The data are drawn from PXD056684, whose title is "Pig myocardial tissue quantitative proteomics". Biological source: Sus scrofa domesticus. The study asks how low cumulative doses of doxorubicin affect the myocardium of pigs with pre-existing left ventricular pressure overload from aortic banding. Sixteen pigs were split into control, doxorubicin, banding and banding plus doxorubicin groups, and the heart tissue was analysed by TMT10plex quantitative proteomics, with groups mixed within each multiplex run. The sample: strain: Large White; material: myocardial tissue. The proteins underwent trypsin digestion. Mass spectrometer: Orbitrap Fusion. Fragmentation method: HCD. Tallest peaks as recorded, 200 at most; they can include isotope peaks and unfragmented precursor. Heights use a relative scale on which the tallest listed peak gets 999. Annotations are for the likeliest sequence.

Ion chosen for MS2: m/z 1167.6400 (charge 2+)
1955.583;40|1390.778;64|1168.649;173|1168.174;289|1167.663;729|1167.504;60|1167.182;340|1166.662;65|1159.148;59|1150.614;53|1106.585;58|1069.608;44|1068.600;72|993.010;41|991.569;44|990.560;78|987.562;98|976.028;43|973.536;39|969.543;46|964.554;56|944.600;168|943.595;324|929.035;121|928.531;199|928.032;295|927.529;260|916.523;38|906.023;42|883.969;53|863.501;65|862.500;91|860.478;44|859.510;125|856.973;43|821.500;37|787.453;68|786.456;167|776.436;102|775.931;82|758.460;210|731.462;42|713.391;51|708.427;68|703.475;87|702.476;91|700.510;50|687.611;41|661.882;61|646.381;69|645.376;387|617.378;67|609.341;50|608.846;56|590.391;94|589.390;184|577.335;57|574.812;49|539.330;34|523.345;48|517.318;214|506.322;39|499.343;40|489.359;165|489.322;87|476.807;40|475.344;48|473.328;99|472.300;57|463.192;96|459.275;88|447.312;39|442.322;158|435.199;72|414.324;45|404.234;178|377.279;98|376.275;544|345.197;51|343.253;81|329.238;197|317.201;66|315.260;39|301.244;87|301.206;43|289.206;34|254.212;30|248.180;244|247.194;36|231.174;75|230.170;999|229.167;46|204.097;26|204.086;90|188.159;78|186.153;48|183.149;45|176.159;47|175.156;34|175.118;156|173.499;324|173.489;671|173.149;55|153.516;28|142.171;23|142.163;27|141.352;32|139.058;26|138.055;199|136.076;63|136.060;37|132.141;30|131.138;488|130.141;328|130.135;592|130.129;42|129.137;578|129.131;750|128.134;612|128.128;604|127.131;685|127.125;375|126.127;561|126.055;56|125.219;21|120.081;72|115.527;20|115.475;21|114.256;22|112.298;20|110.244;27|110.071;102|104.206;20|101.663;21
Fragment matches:
  376.275 y1+
  489.359 y2+
  731.462 y4+
  862.500 y5+
  990.560 y6+
  317.201 b1+
  404.234 b2+
  517.318 b3+
  645.376 b4+
  758.460 b5+
  859.510 b6+
  916.523 b7+
  987.562 b8+
  973.536 y6-NH3+
  289.206 a1+
  489.322 a3+
  617.378 a4+
  230.170 cleaved tag
  126.127 tag reporter
  127.125 tag reporter
  127.131 tag reporter
  128.128 tag reporter
  128.134 tag reporter
  129.131 tag reporter
  129.137 tag reporter
  130.129 tag reporter
  130.135 tag reporter
  130.141 tag reporter
  131.138 tag reporter
  132.141 tag reporter iso1
  231.174 cleaved tag iso1
  377.279 y1+ iso1
  646.381 b4+ iso1
  863.501 y5+ iso1
  991.569 y6+ iso1
First choice: (tmt)-SSIQITGALEDQMNQLK(tmt)
Assignment confidence: 99%
Chemical formula: C94[13C]8H174N24[15N]2O33S
Calculated monoisotopic mass: 2333.2666 Da
Matched intensity: 50%
Protein: Actinin alpha 2 (ACTN2, A0A8D1QD64)
Residues: 663-679
Taxon: Sus scrofa
Neutral mass: 2333.265 Da
Order taken from the database: L9-D11, N14-Q15